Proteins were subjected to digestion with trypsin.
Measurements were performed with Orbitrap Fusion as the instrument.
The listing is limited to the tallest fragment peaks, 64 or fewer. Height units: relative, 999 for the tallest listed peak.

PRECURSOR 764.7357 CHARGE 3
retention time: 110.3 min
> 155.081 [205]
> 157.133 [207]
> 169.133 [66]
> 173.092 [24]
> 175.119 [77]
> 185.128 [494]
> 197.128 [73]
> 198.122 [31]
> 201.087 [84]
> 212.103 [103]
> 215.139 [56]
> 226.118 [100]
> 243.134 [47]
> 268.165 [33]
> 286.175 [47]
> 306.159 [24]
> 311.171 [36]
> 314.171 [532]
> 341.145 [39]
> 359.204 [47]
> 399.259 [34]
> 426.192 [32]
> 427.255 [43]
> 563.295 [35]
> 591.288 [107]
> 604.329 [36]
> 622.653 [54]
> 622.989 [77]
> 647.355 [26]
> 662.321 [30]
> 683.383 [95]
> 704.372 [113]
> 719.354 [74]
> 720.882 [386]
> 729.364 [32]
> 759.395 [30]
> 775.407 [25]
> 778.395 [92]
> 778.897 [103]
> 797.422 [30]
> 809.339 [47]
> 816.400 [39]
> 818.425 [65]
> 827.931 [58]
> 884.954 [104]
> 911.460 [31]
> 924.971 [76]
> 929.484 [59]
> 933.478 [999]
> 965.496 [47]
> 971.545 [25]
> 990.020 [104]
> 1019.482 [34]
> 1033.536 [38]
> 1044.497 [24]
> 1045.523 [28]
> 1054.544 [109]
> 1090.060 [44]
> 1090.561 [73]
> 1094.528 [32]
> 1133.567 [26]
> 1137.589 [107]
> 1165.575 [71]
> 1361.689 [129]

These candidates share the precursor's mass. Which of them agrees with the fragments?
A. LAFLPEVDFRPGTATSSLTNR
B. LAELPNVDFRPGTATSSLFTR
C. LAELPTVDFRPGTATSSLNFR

Answer B: LAELPNVDFRPGTATSSLFTR. Matches among the b and y ions: 6 for A, 14 for B and 9 for C.

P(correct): 99%
Assignments: [(157.133, "a2"), (173.092, "internal TA"), (175.119, "y1"), (185.128, "b2"), (201.087, "internal AE"), (212.103, "internal PN"), (215.139, "internal EL-CO"), (243.134, "internal EL"), (286.175, "a3"), (311.171, "internal PNV"), (314.171, "b3"), (399.259, "a4"), (427.255, "b4"), (647.355, "y12++"), (720.882, "y13++"), (729.364, "internal PNVDFR"), (778.395, "y14++"), (778.897, "y14++ isotope"), (827.931, "y15++"), (884.954, "y16++"), (924.971, "y17-NH3++"), (933.478, "y17++"), (965.496, "y9-H2O"), (990.020, "y18++"), (1054.544, "y19++"), (1090.060, "y20++"), (1090.561, "y20++ isotope"), (1137.589, "y11")]
Further peaks fit a co-eluting peptide: GPAPENLHIPVAEFVDENTIK [z=3] - b2 155.081, b3 226.118, y5 604.329, y6 719.354, b8 816.400, y7 818.425, b9 929.484, y9 1094.528, y10 1165.575, y12 1361.689